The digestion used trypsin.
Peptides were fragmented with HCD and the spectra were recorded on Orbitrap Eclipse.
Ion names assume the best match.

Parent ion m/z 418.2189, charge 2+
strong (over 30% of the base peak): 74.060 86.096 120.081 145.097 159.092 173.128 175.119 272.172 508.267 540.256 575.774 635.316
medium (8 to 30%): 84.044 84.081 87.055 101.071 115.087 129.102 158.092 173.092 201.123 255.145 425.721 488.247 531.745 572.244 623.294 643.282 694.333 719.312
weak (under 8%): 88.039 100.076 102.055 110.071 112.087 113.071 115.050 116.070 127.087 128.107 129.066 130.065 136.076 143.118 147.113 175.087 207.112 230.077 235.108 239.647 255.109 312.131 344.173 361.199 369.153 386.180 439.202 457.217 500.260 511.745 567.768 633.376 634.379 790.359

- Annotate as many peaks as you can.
  - 175.119: y1+ +R
- 272.172: y2+ +P
- 488.247: y4+ +SE
- 635.316: y5+ +F
- 201.123: b2+ +SI
- 158.092: y1-NH3+
- 255.145: y2-NH3+
- 173.128: a2+
- 84.044: immonium E-H2O
- 86.096: immonium L/I
- 102.055: immonium E
- 112.087: immonium R-NH3
- 120.081: immonium F

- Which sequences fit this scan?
  SIFSEPR [0.85]

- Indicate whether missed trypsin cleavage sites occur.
  No, none.

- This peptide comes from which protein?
  Tripartite motif-containing protein 29 (Trim29, Q8R2Q0), residues 130 to 136.

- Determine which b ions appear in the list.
  b2.

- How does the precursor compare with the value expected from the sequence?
  The expected m/z is 418.2191, making the error -0.4 ppm.